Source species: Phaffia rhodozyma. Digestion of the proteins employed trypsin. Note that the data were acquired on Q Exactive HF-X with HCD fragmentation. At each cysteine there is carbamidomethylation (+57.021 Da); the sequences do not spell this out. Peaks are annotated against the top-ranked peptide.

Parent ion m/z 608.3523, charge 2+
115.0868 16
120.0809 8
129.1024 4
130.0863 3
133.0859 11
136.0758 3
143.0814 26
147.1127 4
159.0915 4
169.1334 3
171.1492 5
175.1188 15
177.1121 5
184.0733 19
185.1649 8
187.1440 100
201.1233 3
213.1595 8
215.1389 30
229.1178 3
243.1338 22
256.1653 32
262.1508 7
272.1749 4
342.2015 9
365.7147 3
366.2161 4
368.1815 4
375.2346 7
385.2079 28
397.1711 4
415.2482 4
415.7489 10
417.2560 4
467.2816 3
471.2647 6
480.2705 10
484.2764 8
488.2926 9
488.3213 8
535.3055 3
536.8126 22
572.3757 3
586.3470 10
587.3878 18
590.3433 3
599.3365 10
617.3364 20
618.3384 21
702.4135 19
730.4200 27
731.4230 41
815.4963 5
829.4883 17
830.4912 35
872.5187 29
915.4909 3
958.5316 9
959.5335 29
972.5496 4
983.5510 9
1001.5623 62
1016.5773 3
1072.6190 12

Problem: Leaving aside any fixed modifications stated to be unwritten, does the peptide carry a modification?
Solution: No, there is none to report.

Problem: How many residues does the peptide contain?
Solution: A total of 11 residues.

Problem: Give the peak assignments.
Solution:
175.1188 y1
187.1440 a2
215.1389 b2
262.1508 y2
375.2346 y3
385.2079 int GLDV
488.3213 y4
587.3878 y5
702.4135 y6
815.4963 y7
872.5187 y8
983.5510 y9-H2O
1001.5623 y9

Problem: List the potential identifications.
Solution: TIEGLDVLLSR - very strong

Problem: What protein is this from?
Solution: Elongator complex protein 5 (A0A0F7SKP5), residues 299 to 309.

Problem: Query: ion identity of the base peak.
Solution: m/z: 187.1440 | Ion: a2 | Description: the first 2 residues (TI), charge 1+, minus CO